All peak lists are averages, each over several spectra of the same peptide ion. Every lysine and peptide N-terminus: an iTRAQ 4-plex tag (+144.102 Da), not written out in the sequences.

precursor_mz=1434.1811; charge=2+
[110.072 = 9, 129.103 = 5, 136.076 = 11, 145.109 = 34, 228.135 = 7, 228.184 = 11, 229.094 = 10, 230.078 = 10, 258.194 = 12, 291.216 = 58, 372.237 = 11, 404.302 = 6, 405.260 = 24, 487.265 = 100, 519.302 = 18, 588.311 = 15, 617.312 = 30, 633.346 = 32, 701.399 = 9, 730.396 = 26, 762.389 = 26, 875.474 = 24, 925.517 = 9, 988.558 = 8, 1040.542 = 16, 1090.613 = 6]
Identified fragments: 291.216 [y1], 405.260 [y2], 519.302 [y3], 633.346 [y4], 762.389 [y5], 875.474 [y6], 988.558 [y7], 258.194 [b1], 372.237 [b2], 487.265 [b3], 925.517 [b7-H3PO4], 1040.542 [b8-H3PO4], 229.094 [NN internal], 230.078 [ND internal], 145.109 [whole tag]
First choice: INDELLT[+79.9663]DQGPNEDTLLENNNK, probability 0.75; or INDELLTDQGPNEDT[+79.9663]LLENNNK, probability 0.20
The site of the modification is ambiguous.

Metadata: This sample is of Plasmodium falciparum origin. Tandem mass spectra were obtained by HCD.